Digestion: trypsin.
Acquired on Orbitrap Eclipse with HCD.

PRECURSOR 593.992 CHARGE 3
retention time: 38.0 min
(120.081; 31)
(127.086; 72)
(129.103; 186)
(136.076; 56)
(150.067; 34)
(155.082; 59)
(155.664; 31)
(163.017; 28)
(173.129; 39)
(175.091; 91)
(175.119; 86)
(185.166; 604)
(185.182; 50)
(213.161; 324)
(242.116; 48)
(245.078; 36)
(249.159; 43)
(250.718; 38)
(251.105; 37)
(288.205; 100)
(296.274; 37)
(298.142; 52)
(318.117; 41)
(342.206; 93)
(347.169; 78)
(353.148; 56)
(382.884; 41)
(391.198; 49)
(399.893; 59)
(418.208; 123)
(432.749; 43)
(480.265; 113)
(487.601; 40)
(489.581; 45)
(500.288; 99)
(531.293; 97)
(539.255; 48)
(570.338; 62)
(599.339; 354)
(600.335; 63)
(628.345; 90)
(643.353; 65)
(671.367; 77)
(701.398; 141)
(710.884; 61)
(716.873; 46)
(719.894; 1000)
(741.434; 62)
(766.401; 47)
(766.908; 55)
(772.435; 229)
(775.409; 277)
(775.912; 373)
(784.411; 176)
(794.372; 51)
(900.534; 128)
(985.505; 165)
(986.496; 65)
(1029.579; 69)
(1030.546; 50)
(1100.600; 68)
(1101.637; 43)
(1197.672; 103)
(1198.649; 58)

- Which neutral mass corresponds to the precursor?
  Subtract 1.00728 from the m/z and multiply the result by 3: 1778.954 Da.

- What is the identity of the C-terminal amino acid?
  R = arginine.

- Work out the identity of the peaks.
  175.119 y1; 347.169 y3; 418.208 y4; 531.293 y5; 701.398 y7; 772.435 y8; 900.534 y9; 1029.579 y10; 1100.600 y11; 1197.672 y12; 599.339 y12++; 671.367 y14++; 719.894 y15++; 480.265 y15+++; 784.411 y16++; 213.161 b2; 342.206 b3; 710.884 y15-H2O++; 775.409 y16-H2O++; 775.912 y16-NH3++; 185.166 a2; 127.086 internal PG-CO; 155.082 internal PG; 242.116 internal PGS; 298.142 internal PAE

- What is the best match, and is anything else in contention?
  - LVEPGSPAEKAGLLAGDR [confident, 99%]